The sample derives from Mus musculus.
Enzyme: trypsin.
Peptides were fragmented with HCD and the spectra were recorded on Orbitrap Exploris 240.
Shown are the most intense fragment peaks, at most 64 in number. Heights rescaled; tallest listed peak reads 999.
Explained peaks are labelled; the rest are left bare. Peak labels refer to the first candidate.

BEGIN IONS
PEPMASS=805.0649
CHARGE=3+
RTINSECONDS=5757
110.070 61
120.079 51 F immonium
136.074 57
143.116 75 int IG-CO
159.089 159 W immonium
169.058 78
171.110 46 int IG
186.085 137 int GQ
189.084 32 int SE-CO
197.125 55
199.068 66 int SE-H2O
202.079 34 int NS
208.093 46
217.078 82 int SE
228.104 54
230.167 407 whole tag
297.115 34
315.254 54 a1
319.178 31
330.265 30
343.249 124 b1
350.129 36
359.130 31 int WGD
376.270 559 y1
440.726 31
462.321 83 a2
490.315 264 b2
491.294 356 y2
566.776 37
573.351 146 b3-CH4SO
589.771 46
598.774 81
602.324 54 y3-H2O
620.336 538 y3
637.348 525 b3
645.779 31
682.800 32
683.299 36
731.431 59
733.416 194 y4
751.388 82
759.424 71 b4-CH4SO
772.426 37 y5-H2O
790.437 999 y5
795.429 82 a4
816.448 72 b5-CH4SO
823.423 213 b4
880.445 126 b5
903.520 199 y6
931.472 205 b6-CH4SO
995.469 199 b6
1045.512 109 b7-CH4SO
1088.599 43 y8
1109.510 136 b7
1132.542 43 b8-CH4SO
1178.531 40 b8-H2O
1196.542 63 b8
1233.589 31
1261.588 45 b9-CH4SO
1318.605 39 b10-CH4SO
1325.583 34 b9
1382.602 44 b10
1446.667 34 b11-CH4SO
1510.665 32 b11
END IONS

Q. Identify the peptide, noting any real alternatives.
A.
#1 (tmt)-LFM(ox)WGDNSEGQIGLEDK(tmt) (confidence 99%)

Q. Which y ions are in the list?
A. y1, y2, y3, y4, y5, y6 and y8.